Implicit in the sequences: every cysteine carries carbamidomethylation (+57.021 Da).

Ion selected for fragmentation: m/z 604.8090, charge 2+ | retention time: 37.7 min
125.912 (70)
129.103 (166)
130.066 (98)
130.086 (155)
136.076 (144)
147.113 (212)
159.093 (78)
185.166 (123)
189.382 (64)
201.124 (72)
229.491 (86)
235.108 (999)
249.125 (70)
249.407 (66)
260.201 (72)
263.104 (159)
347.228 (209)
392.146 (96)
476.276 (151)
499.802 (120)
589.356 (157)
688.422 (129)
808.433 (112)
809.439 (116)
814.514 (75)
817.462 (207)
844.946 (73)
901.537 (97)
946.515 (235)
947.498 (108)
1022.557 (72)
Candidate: DFEEVIESLK
Estimated probability: 0.99
Other candidates: -
Monoisotopic mass: 1207.5972 Da | Share of listed intensity explained: 66% | Backbone bonds with an ion: 8 of 9 | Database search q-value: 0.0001 | Precursor neutral mass: 1207.603 Da
Peak labels:
- 235.108: a2
- 946.515: y8
- 147.113: y1
- 347.228: y3
- 817.462: y7
- 129.103: y1-H2O
- 263.104: b2
- 589.356: y5
- 130.086: y1-NH3
- 476.276: y4
- 688.422: y6
- 392.146: b3
- 201.124: int SL
- 260.201: y2

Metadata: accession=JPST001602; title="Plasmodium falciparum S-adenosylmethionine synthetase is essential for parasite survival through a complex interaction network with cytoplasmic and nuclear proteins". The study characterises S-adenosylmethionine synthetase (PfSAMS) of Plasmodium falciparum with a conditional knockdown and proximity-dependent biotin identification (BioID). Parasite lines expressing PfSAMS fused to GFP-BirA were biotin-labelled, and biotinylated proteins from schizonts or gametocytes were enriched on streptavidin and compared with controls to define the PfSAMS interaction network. Experimental condition: organism: Plasmodium falciparum; strain: NF54; extract: streptavidin pull-down of biotinylated proteins; method: nanoLC-MS/MS Orbitrap Exploris 480 DDA positive mode. Digestion: trypsin. MS2 fragmentation method: HCD.